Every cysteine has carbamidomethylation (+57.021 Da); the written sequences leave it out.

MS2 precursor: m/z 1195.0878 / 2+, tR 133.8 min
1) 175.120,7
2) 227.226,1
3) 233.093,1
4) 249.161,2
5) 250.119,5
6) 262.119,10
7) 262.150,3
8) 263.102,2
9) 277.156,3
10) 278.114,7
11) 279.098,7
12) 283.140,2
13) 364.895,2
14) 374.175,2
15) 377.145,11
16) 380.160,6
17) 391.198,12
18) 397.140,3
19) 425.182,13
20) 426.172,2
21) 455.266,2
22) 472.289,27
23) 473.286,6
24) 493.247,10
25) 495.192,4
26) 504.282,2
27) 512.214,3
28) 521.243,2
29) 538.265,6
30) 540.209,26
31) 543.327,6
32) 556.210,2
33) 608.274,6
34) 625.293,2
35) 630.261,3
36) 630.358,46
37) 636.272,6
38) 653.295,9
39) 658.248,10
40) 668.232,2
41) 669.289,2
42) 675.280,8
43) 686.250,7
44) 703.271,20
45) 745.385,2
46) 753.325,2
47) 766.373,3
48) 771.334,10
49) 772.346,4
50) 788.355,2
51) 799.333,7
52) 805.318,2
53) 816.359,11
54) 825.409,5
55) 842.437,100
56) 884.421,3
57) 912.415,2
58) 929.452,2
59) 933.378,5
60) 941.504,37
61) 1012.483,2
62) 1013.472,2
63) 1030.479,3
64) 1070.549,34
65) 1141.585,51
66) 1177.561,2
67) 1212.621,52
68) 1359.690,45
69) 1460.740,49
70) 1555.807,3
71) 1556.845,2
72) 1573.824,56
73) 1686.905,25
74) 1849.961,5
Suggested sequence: YDFNYILTFAAEVPDSAPISR, probability 99%
PTMs: none
Molecular formula: C111H161N25O34
Error: -1.1 ppm
Intensity explained: 87%
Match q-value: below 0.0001
Organism: Paracoccus denitrificans
Stretches of unproven order: Y1-D2, P18-I19
Fragment annotation:
mz,ion
175.120,y1+
249.161,YI-CO internal
250.119,NY-CO internal
262.119,FN internal
262.150,y2+
263.102,DF internal
277.156,YI internal
278.114,NY internal
279.098,b2+
377.145,DFN internal
391.198,NYI internal
425.182,FNY internal
426.172,b3+
455.266,y4-NH3+
472.289,y4+
504.282,NYIL internal
512.214,a4+
538.265,FNYI internal
540.209,b4+
543.327,y5+
630.358,y6+
675.280,a5+
686.250,b5-NH3+
703.271,b5+
745.385,y7+
799.333,b6-NH3+
816.359,b6+
825.409,y8-NH3+
842.437,y8+
912.415,b7-NH3+
929.452,b7+
941.504,y9+
1012.483,b8-H2O+
1013.472,b8-NH3+
1030.479,b8+
1070.549,y10+
1141.585,y11+
1177.561,b9+
1212.621,y12+
1359.690,y13+
1460.740,y14+
1555.807,y15-H2O+
1573.824,y15+
1686.905,y16+
1849.961,y17+

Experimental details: Sampled organism(s): Paracoccus denitrificans PD1222. Sample details: strain: PD1222; material: cells; time: mid-exponential phase; extract: SDS lysate, tryptic peptides (SP3). Cleavage enzyme: trypsin. Instrument | Q Exactive.